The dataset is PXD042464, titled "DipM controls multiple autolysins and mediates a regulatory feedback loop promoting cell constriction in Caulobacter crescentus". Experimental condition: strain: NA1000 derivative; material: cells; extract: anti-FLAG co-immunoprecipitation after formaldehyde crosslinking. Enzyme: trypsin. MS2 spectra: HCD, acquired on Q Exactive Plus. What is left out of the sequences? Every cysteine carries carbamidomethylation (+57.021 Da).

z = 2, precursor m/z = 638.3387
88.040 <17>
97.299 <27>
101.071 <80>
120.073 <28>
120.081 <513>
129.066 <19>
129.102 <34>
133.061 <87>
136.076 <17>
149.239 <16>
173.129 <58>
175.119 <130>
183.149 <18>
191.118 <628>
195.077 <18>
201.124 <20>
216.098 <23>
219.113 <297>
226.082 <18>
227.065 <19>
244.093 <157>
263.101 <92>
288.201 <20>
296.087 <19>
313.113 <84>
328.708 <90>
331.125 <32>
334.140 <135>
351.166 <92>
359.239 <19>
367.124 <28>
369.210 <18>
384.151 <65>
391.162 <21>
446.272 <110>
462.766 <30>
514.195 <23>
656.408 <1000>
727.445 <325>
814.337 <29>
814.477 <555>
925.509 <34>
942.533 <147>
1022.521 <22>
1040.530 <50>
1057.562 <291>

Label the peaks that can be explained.
656.408,y6
191.118,a2
814.477,y8
120.081,Imm-F
727.445,y7
219.113,b2
1057.562,y10
244.093,int. DQ
942.533,y9
334.140,b3
175.119,y1
446.272,y4
263.101,int. FD
328.708,y6^2+
313.113,int. DQS-H2O
101.071,Imm-Q
173.129,int. IS-CO
1040.530,y10-NH3
925.509,y9-NH3
331.125,int. DQS
462.766,y9-H2O^2+
216.098,int. QS
391.162,int. FDQ
201.124,int. IS
288.201,y2
359.239,y3
369.210,int. SAPI
88.040,Imm-D

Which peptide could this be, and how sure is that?
AFDQSAPISAIR (0.99)

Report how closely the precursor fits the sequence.
m/z calculated: 638.3382. Resulting error: +0.7 ppm.